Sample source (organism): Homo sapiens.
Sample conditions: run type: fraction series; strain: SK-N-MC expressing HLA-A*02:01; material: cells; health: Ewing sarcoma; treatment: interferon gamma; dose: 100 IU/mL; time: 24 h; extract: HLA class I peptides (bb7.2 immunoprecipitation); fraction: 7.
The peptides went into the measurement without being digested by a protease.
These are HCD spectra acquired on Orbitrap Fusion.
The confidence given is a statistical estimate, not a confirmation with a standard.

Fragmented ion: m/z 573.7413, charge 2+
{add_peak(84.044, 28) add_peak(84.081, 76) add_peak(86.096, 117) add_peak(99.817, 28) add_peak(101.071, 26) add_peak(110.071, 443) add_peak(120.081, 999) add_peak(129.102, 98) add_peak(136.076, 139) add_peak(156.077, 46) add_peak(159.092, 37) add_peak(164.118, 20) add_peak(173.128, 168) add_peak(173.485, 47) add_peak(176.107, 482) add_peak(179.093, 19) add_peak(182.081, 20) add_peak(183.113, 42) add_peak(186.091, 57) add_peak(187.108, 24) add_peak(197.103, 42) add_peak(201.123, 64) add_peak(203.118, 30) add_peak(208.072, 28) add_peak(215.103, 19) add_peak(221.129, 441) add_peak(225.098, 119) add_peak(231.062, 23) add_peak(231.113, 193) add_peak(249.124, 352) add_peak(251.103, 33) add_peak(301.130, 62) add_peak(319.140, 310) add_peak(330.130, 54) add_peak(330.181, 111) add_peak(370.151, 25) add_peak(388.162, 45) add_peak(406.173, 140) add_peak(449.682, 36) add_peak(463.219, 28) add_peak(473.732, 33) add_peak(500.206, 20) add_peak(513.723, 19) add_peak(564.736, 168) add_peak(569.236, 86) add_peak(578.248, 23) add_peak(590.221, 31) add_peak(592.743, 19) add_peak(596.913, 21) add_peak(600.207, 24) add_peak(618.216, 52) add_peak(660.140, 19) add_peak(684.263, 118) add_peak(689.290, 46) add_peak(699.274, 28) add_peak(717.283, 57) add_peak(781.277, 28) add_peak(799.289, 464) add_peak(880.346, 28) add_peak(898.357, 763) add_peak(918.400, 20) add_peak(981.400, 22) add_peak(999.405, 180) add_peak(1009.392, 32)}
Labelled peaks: 182.081 -> y1 +Y; 319.140 -> y2 +H; 406.173 -> y3 +S; 569.236 -> y4 +Y; 684.263 -> y5 +D; 799.289 -> y6 +D; 898.357 -> y7 +V; 449.682 -> y7 2+; 999.405 -> y8 +T; 500.206 -> y8 2+; 249.124 -> b2 +FT; 463.219 -> b4 +VD; 578.248 -> b5 +D; 301.130 -> y2-H2O; 388.162 -> y3-H2O; 781.277 -> y6-H2O; 880.346 -> y7-H2O; 981.400 -> y8-H2O; 231.113 -> b2-H2O; 330.181 -> b3-H2O; 221.129 -> a2; 564.736 -> p-H2O 2+; 173.128 -> TV-CO internal; 183.113 -> TV-H2O internal; 187.108 -> VD-CO internal; 197.103 -> SH-CO internal; 201.123 -> TV internal; 215.103 -> VD internal; 225.098 -> SH internal; 231.062 -> DD internal; 251.103 -> YS internal; 330.130 -> VDD internal; 110.071 -> Imm-H; 120.081 -> Imm-F; 136.076 -> Imm-Y
First choice: FTVDDYSHY (prob. 99%)
Modified residues: none
Formula: C53H67N11O18
Explained intensity: 79%
Organism: Homo sapiens
Order not fixed by the main ion series: none